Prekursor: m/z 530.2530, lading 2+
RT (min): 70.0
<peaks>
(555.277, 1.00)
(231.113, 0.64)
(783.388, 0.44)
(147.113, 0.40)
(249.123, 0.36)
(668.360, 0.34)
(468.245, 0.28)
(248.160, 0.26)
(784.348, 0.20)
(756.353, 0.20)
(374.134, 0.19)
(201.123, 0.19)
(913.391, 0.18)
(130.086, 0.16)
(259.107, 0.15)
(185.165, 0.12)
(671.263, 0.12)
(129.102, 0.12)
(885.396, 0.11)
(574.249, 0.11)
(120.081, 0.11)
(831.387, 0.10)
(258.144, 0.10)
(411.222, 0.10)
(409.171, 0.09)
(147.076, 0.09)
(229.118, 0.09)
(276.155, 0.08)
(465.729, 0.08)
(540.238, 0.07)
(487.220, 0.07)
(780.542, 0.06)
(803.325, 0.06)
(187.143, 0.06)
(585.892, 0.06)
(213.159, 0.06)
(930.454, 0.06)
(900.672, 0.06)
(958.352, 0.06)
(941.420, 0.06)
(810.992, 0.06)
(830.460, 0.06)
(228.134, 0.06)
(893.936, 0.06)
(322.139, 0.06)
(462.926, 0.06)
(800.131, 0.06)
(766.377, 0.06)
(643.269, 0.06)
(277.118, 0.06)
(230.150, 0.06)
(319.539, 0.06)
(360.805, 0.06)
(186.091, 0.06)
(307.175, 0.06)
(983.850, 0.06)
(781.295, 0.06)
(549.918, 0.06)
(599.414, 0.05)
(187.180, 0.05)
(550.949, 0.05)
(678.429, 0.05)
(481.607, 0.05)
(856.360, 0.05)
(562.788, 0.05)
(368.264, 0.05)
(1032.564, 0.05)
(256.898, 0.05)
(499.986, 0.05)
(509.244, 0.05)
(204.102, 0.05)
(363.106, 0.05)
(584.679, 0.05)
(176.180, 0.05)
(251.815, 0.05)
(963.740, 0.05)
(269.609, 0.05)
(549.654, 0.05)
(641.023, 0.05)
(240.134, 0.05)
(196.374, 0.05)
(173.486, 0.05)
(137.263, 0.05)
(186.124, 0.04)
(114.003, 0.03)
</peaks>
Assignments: y_1 at 147.113 | y_2 at 248.160 | y_3 at 411.222 | y_4 at 468.245 | y_5 at 555.277 | y_6 at 668.360 | y_7 at 783.388 | y_8 at 930.454 | y_8^2 at 465.729 | b_2 at 277.118 | b_8 at 913.391 | y_1-18 at 129.102 | y_1-17 at 130.086 | y_2-18 at 230.150 | b_2-18 at 259.107 | b_3-18 at 374.134 | b_4-18 at 487.220 | b_5-18 at 574.249 | a_2 at 249.123 | a_8 at 885.396 | int. LS at 201.123 | int. DL at 229.118 | int. LSG-18 at 240.134 | int. LSG at 258.144 | int. GYT at 322.139 | int. SGYT at 409.171 | immonium F at 120.081
Proposed peptides:
1. EFDLSGYTK [99%]
Elemental formula: C48H70N10O17 | Monoisotopic mass: 1058.4920 Da | Error: -0.6 ppm | Bonds covered: 8 of 8 | Protein match: Ysc84 actin-binding domain-containing protein (CHLRE_12g541550v5, A0A2K3D6V3) | Protein's organism: Chlamydomonas reinhardtii | Observed mass: 1058.491 Da

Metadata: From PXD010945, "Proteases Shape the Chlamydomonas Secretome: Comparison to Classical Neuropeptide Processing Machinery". Taxonomy: Chlamydomonas reinhardtii. The sample: material: soluble secretome of mating gametes; extract: SDS-PAGE gel slice, tryptic digest. The digest was prepared with trypsin. MS/MS acquired on Orbitrap Fusion.